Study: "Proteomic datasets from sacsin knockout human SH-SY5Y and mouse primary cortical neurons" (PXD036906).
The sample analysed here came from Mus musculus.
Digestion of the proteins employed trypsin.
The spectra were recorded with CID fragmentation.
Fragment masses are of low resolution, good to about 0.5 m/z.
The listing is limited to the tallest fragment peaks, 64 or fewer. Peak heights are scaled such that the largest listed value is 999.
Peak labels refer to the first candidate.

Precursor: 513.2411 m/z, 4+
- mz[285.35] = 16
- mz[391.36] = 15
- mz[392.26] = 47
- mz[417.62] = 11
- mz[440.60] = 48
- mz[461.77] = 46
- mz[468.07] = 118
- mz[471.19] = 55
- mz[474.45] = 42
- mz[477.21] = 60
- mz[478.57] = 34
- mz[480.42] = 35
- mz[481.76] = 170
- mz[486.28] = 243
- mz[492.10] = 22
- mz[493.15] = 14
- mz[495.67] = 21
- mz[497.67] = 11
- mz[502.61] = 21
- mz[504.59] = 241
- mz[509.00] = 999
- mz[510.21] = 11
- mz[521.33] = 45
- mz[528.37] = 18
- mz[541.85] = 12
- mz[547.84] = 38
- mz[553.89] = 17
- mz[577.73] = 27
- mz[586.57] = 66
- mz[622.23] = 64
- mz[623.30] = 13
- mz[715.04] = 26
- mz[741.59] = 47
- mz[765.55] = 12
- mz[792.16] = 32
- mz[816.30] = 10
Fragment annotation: 392.26: y3 +C(+57.02)GR, 521.33: y4 +E, 622.23: y5 +T, 741.59: y12++, 792.16: y13++ +T, 468.07: b2 +(+229.16)-TH, 586.57: b8++, 715.04: b10++ +PC(+57.02), 504.59: b7++ or b11-H2O+++, 509.00: prec-H2O++++, 623.30: y5 isotope
Best candidate: (+229.16)-THTGERPYPC(+57.02)TEC(+57.02)GR (prob. 99%)
Formula: C81[13C]4H133N26[15N]O28S2
Theoretical neutral mass: 2048.9359 Da
Error: -0.3 ppm
Intensity explained: 63%
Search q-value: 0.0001
Protein match: Zinc finger protein 771 (Znf771, Q8BJ90)
Order not fixed by the main ion series: T1-H2, G4-Y8, P9-C10, C13-R15